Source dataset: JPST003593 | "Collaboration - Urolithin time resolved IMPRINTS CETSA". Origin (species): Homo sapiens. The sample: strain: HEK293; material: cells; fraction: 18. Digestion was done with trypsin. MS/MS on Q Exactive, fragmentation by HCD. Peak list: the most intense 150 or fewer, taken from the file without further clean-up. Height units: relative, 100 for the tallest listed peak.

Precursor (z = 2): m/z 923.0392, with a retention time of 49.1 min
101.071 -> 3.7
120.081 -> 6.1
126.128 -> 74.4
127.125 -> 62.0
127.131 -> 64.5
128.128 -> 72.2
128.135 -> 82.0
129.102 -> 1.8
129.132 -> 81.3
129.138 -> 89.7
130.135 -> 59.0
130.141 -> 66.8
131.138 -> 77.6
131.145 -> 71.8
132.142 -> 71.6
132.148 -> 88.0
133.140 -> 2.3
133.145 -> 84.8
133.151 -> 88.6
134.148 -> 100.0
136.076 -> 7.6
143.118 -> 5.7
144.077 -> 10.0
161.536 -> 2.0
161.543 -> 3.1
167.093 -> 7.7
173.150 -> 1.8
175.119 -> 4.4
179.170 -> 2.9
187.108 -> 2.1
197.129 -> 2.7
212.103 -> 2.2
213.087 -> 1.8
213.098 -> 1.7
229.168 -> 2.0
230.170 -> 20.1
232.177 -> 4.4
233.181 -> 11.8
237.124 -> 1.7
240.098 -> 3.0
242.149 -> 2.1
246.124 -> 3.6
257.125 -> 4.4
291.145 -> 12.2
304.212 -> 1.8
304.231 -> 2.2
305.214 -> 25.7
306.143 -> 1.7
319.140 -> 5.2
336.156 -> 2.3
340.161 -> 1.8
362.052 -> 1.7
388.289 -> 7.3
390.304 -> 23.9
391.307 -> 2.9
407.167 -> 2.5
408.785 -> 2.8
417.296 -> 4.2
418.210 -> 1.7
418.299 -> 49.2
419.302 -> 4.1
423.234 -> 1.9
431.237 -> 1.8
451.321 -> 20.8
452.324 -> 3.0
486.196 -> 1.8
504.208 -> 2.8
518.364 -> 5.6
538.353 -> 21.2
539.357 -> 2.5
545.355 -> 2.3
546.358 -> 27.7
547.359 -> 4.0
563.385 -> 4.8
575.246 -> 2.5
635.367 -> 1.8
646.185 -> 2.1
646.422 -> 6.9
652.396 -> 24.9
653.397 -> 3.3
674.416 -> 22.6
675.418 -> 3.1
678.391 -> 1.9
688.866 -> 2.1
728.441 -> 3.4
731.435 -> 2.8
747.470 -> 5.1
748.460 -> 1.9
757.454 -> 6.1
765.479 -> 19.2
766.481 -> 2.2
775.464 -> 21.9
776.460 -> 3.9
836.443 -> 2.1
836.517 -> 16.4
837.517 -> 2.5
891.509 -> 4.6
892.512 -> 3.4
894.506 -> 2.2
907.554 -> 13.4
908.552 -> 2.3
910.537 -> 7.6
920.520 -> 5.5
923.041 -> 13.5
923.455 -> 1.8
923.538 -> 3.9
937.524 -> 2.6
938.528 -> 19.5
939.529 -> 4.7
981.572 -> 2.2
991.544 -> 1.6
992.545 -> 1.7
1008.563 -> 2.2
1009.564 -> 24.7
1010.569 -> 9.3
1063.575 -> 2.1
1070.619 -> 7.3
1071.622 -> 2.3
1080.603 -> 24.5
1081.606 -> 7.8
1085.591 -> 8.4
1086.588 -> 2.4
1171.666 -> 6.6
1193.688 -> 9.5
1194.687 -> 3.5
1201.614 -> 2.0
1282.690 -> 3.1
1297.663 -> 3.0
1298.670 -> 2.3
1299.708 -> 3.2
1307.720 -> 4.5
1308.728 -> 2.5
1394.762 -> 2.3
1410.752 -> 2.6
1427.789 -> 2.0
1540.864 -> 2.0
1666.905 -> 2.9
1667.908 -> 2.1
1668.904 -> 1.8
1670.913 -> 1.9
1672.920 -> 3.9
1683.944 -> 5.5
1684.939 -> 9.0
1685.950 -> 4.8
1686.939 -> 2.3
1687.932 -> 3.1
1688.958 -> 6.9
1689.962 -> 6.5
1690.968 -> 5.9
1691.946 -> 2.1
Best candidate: (+304.21)-LQQTYAALNSK(+304.21)
Match probability: 0.99
Formula: C70[13C]14H139N17[15N]4O24; Bonds covered: 10 of 10; Protein's organism: Homo sapiens; Neutral mass: 1844.064 Da; Order taken from the database: none
Annotated peaks: 101.071 = imm Q | 126.128 = reporter | 127.125 = reporter | 127.131 = reporter | 128.128 = reporter | 128.135 = reporter | 129.132 = reporter | 129.138 = reporter | 130.135 = reporter | 130.141 = reporter | 131.138 = reporter | 131.145 = reporter | 132.142 = reporter | 132.148 = reporter | 133.140 = reporter | 133.145 = reporter | 133.151 = reporter | 134.148 = reporter | 136.076 = imm Y | 257.125 = internal QQ | 305.214 = cleaved tag | 306.143 = internal YAA | 336.156 = internal TYA | 390.304 = a1 | 391.307 = a1 isotope | 418.299 = b1 | 419.302 = b1 isotope | 451.321 = y1 | 452.324 = y1 isotope | 518.364 = a2 | 538.353 = y2 | 539.357 = y2 isotope | 546.358 = b2 | 547.359 = b2 isotope | 635.367 = y3-NH3 | 646.422 = a3 | 652.396 = y3 | 653.397 = y3 isotope | 674.416 = b3 | 675.418 = b3 isotope | 747.470 = y4-H2O | 748.460 = y4-NH3 | 757.454 = b4-H2O | 765.479 = y4 | 766.481 = y4 isotope | 775.464 = b4 | 836.517 = y5 | 837.517 = y5 isotope | 907.554 = y6 | 908.552 = y6 isotope | 910.537 = a5 | 920.520 = b5-H2O | 923.041 = prec++ | 923.538 = prec++ isotope | 938.528 = b5 | 939.529 = b5 isotope | 981.572 = a6 | 992.545 = b6-NH3 | 1009.564 = b6 | 1010.569 = b6 isotope | 1063.575 = b7-NH3 | 1070.619 = y7 | 1071.622 = y7 isotope | 1080.603 = b7 | 1081.606 = b7 isotope | 1171.666 = y8 | 1193.688 = b8 | 1194.687 = b8 isotope | 1282.690 = y9-NH3 | 1307.720 = b9 | 1308.728 = b9 isotope | 1394.762 = b10 | 1410.752 = y10-NH3 | 1427.789 = y10